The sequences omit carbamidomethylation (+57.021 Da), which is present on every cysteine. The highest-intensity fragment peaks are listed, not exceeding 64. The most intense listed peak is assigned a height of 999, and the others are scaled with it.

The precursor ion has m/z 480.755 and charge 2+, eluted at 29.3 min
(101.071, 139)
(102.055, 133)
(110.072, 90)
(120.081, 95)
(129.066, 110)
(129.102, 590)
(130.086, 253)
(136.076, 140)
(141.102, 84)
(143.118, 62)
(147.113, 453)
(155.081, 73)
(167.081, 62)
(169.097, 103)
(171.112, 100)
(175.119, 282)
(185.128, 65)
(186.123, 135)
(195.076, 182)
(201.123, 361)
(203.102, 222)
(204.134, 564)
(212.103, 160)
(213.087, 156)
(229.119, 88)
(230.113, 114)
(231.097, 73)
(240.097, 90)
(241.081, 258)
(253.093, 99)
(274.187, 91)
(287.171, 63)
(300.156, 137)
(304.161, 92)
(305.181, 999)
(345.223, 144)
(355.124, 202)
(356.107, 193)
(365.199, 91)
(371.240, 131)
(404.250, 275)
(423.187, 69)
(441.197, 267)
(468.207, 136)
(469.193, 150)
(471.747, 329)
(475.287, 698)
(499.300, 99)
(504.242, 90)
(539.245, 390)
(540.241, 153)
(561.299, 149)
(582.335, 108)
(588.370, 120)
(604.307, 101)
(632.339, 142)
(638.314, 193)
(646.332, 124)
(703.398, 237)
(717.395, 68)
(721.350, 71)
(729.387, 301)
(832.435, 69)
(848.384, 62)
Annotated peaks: 147.113 y1 +K, 204.134 y2 +G, 305.181 y3 +T, 404.250 y4 +V, 475.287 y5 +A, 588.370 y6 +I, 703.398 y7 +D, 832.435 y8 +E, 129.102 y1-H2O, 130.086 y1-NH3, 186.123 y2-H2O, 287.171 y3-H2O, 240.097 b2-H2O, 241.081 b2-NH3, 355.124 b3-H2O, 356.107 b3-NH3, 468.207 b4-H2O, 469.193 b4-NH3, 539.245 b5-H2O, 638.314 b6-H2O, 101.071 a1, 230.113 a2, 471.747 prec-H2O++, 143.118 int. AV-CO, 171.112 int. AV, 185.128 int. IA, 201.123 int. VT, 229.119 int. DI, 300.156 int. DIA, 102.055 Imm-E
Shortlist:
#1 QEDIAVTGK, 99%
Mods: none | Chemical formula: C40H69N11O16 | Share of listed intensity explained: 64% | Cleavages seen: 8 of 8 | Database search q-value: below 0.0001 | Protein's organism: Homo sapiens | Order taken from the database: none

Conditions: Material from Homo sapiens was analysed. Sample details: strain: VCaP; material: prostate cancer cell line. The digestion used trypsin. Data were collected with HCD fragmentation on Q Exactive Plus.